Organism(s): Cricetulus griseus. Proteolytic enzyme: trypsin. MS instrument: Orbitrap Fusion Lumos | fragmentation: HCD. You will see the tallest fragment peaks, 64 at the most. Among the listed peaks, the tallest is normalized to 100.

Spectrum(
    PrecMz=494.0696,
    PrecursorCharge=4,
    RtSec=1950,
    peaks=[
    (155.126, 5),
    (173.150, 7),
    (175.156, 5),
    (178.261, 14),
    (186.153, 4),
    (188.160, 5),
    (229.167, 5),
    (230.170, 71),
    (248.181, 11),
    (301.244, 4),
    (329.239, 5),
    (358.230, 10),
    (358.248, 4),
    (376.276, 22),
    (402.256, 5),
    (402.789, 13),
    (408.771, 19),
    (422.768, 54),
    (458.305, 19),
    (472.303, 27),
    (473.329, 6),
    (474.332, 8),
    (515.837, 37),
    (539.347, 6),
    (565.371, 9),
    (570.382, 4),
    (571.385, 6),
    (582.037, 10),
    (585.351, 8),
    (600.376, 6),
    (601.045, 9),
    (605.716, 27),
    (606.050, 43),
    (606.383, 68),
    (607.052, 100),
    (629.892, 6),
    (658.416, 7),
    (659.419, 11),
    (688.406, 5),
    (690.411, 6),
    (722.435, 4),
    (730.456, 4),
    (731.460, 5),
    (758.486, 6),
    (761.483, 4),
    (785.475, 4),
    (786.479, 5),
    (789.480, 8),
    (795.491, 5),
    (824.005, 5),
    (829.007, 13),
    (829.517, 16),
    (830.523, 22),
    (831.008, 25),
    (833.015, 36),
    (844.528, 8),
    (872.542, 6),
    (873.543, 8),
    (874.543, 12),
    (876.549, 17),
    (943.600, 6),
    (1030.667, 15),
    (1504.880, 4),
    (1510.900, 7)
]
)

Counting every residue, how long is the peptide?
9 residues in total.

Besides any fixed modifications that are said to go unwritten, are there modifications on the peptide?
Affirmative: a TMT 6/10/11-plex tag on the N-terminus, a TMT 6/10/11-plex tag on K2, a TMT 6/10/11-plex tag on K8 and a TMT 6/10/11-plex tag on K9.

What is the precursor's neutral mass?
Taking the proton mass 1.00728 off the m/z and then multiplying by 4 gives 1972.249 Da.

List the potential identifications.
(+229.16)-QK(+229.16)EVPEAK(+229.16)K(+229.16)
Posterior probability: 0.99

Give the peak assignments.
230.170: tag ion
422.768: b3 2+
515.837: y5 2+
472.303: b4 2+
376.276: y1
458.305: y4-H2O 2+
1030.667: y5
402.789: y3 2+
358.230: b1
565.371: y6 2+
585.351: b6 2+
844.528: b3
539.347: y8 3+
943.600: b4
629.892: y7 2+
358.248: b2 2+

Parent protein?
Nucleolin (Ncl, A0A8C2QPD9), residues 289 to 297 (not unique: other genes encoding it, 5).

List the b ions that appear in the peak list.
b1, b2, b3, b4 and b6.